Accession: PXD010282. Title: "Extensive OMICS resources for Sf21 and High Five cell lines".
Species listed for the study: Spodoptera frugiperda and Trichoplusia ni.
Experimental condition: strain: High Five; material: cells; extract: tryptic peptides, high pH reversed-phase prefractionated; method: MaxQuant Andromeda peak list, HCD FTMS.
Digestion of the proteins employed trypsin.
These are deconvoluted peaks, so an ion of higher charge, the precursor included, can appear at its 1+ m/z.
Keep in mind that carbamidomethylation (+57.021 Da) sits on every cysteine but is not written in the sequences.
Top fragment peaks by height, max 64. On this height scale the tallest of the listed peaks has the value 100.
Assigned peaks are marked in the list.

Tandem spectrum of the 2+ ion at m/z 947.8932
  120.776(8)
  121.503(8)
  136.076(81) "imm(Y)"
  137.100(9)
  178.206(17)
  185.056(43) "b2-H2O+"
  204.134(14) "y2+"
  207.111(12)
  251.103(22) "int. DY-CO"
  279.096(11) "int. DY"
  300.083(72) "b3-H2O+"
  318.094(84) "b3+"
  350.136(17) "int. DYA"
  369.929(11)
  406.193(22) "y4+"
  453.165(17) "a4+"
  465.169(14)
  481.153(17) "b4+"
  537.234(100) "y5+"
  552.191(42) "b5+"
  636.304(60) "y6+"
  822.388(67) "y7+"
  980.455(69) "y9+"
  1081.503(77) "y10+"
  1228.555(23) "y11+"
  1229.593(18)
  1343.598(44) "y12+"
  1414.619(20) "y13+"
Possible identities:
- DSDYADFTSAWVMSDGK	high
Modifications: none | Elemental formula: C82H115N19O31S | Mass error: -0.5 ppm | Share of listed intensity explained: 90% | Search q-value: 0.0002